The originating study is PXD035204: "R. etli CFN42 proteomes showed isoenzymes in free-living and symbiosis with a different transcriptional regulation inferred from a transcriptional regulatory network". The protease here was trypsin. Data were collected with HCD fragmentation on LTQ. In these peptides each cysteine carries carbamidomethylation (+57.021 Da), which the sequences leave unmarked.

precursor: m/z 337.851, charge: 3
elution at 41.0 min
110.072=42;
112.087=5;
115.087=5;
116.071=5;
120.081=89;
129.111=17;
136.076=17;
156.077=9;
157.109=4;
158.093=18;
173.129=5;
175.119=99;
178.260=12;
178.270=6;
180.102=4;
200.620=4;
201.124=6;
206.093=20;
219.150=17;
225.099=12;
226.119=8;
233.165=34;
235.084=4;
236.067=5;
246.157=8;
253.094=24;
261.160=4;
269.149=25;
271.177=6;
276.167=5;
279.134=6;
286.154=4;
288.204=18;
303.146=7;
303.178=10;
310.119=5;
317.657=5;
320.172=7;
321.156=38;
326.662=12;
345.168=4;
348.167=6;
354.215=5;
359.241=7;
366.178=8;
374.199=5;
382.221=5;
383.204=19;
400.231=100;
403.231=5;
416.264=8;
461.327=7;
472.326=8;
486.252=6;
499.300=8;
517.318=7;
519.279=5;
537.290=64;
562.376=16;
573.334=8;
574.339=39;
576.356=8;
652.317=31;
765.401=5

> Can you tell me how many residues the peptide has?
The peptide is 8 residues long.

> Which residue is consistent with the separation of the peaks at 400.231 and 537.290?
Observed 137.059, residue mass 137.059, matched to histidine (H).

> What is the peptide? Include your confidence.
{"VFIDHPQR": "99%"}

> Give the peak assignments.
110.072: immonium H
112.087: immonium R-NH3
120.081: immonium F
157.109: y1-H2O
158.093: y1-NH3
175.119: y1
200.620: y3 2+
219.150: a2
225.099: int DH-CO
226.119: int PQ
233.165: int FI-CO
253.094: int DH
261.160: int FI
269.149: y4 2+
286.154: y2-NH3
303.178: y2
317.657: y5-H2O 2+
326.662: y5 2+
366.178: int IDH
374.199: y6-H2O 2+
382.221: y3-H2O
383.204: y6 2+
400.231: y3
519.279: y4-H2O
537.290: y4
652.317: y5
765.401: y6

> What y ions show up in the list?
y1, y2, y3, y4, y5 and y6.

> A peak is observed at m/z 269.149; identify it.
The identity of the m/z 269.149 peak is y4 2+: the last 4 residues (HPQR), charge 2+.